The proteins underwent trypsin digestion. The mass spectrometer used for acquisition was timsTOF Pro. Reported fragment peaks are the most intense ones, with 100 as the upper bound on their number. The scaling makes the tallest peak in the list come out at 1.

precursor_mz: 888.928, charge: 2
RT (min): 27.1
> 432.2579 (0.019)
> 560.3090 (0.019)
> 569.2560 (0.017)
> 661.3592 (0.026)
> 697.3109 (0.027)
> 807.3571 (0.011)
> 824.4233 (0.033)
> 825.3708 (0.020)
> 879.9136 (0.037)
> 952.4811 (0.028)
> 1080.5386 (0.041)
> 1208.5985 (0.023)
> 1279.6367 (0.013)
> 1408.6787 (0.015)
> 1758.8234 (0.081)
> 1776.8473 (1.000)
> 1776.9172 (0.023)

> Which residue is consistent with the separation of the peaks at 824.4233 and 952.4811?
Between the peaks lies a gap of 128.0578, matching glutamine (Q), for which the residue mass is 128.0586.

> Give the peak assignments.
y4 at 432.26 | y5 +Q at 560.31 | y6 +T at 661.36 | y7 +Y at 824.42 | y8 +Q at 952.48 | y9 +Q at 1080.54 | y10 +Q at 1208.60 | y11 +A at 1279.64 | y12 +E at 1408.68 | b5 at 569.26 | b6 +Q at 697.31 | b7 +Q at 825.37 | b7-H2O at 807.36 | precursor-H2O++ at 879.91 | precursor at 1776.85

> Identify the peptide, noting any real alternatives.
[-17.0265]-QKEEAQQQYTQAVSR (almost certain)

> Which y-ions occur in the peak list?
y4, y5, y6, y7, y8, y9, y10, y11 and y12.